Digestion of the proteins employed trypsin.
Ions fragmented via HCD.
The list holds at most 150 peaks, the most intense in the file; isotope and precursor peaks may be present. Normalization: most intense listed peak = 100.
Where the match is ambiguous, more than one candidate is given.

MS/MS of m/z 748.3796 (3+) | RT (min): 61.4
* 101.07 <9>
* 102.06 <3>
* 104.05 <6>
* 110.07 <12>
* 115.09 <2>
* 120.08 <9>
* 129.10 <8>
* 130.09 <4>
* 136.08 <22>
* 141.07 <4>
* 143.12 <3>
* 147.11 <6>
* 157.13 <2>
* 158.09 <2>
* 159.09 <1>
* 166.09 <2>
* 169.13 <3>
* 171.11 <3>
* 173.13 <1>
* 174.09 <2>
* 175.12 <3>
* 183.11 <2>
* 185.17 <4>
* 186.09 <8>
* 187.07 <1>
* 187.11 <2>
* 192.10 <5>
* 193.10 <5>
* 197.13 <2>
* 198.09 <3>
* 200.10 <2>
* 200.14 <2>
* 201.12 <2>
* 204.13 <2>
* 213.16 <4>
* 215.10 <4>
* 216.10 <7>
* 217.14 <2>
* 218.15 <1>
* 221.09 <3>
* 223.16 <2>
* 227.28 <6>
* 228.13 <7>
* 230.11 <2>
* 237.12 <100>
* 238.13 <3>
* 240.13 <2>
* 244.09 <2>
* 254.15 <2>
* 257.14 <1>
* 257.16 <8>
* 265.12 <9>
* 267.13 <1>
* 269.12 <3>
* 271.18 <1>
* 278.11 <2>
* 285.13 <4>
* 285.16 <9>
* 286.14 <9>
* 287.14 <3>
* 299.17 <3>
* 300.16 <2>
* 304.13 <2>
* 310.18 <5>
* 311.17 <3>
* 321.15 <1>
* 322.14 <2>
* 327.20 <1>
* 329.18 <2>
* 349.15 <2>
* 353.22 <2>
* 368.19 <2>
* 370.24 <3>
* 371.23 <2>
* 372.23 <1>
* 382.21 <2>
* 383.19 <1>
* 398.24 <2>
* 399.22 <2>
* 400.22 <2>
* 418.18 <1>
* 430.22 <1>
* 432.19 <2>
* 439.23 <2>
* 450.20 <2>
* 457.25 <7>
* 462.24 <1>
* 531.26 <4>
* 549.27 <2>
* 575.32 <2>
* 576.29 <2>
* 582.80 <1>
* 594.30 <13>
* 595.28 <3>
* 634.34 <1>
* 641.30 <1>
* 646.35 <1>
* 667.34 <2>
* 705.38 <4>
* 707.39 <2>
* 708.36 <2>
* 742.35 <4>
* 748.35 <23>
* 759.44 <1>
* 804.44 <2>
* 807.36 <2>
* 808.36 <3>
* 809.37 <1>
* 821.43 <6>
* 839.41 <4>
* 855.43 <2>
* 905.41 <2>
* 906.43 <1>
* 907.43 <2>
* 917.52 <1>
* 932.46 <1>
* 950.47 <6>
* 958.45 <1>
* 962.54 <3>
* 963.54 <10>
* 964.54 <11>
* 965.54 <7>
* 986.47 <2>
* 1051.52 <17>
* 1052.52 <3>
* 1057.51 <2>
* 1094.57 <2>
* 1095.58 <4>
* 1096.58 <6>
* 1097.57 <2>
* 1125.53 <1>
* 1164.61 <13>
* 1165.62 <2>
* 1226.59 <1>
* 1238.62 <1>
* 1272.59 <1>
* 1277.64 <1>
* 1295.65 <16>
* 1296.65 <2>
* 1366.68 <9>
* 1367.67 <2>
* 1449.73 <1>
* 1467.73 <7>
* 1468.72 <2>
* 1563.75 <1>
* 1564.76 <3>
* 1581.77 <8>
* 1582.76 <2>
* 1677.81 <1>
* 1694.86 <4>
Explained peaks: 147.11 (y1), 310.18 (y2), 457.25 (y3), 594.30 (y4), 707.39 (y5), 821.43 (y6), 950.47 (y7), 1051.52 (y8), 1164.61 (y9), 582.80 (y9^2+), 1295.65 (y10), 1366.68 (y11), 1467.73 (y12), 1581.77 (y13), 1694.86 (y14), 265.12 (b2), 322.14 (b3), 450.20 (b5), 549.27 (b6), 129.10 (y1-H2O), 130.09 (y1-NH3), 576.29 (y4-H2O), 932.46 (y7-H2O), 1277.64 (y10-H2O), 1449.73 (y12-H2O), 1564.76 (y13-NH3), 839.41 (y14-NH3^2+), 304.13 (b3-H2O), 432.19 (b5-H2O), 531.26 (b6-H2O), 237.12 (a2), 143.12 (internal-AV-CO), 171.11 (internal-AV), 185.17 (internal-VL-CO), 186.09 (internal-GGA), 193.10 (internal-YG-CO), 198.09 (internal-NT-H2O), 200.14 (internal-LN-CO), 213.16 (internal-VL), 216.10 (internal-NT), 221.09 (internal-YG), 228.13 (internal-LN), 244.09 (internal-EN), 257.14 (internal-HF-CO), 278.11 (internal-YGG), 285.13 (internal-HF), 285.16 (internal-GGAV), 311.17 (internal-LNT-H2O), 327.20 (internal-VLN), 329.18 (internal-LNT), 349.15 (internal-YGGA), 398.24 (internal-AVLN), 400.22 (internal-LNTA), 418.18 (internal-NTAM), 102.06 (imm E), 104.05 (imm M), 110.07 (imm H), 120.08 (imm F), 136.08 (imm Y), 238.13 (a2 M+1), 1052.52 (y8 M+1), 1165.62 (y9 M+1), 1296.65 (y10 M+1), 1468.72 (y12 M+1)
Interpretation: TYGGAVLNTAMLTENIHFYK, probability 99%
Modifications: none
Molecular formula: C102H155N25O30S
Theoretical neutral mass: 2242.1092 Da
Mass error: +3.4 ppm
Observed mass: 2242.117 Da
Residues the ladder does not order: T1-Y2, G4-A5